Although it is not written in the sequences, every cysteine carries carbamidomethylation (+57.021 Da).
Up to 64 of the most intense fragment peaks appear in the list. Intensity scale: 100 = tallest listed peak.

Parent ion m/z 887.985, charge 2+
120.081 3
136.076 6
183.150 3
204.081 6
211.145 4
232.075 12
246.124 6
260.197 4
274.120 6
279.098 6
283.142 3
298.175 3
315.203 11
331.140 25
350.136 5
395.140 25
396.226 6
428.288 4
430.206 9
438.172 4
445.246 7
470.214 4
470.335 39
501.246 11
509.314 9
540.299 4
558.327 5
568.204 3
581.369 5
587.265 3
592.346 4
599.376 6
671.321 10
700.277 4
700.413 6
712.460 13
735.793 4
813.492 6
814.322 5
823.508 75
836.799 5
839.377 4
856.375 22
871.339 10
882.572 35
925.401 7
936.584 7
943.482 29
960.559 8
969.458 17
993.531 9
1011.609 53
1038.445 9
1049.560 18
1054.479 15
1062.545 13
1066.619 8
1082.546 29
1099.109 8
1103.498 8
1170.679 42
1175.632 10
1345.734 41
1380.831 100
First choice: CAYPLSFIPNALLPAK [fairly confident]
PTMs: only the fixed ones
Formula: C84H131N19O21S
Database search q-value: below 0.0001
Peak assignments:
  315.20 y3
  428.29 y4
  823.51 y8
  936.58 y9
  1170.68 y11
  1380.83 y13
  232.08 b2
  395.14 b3
  839.38 b7
  298.18 y3-NH3
  587.27 b5-H2O
  204.08 a2
  283.14 internal PNA
  396.23 internal IPNA
  445.25 internal AYPL
  558.33 internal PLSFI
  120.08 immonium F
  136.08 immonium Y
Probably mixed in: YDAM[Oxidation]ALGNHEFDNGVEGLIEPLLK, charge 3, m/z 887.77; its peaks: y2 260.20, b2 279.10, b3 350.14, y4 470.34, y5 599.38, y6 712.46, y8 882.57, y9 1011.61

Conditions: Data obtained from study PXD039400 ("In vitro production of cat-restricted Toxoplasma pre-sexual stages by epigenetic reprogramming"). The study's record names Homo sapiens and Toxoplasma gondii RH. The digesting enzyme was trypsin. The mass spectrometer was Q Exactive HF.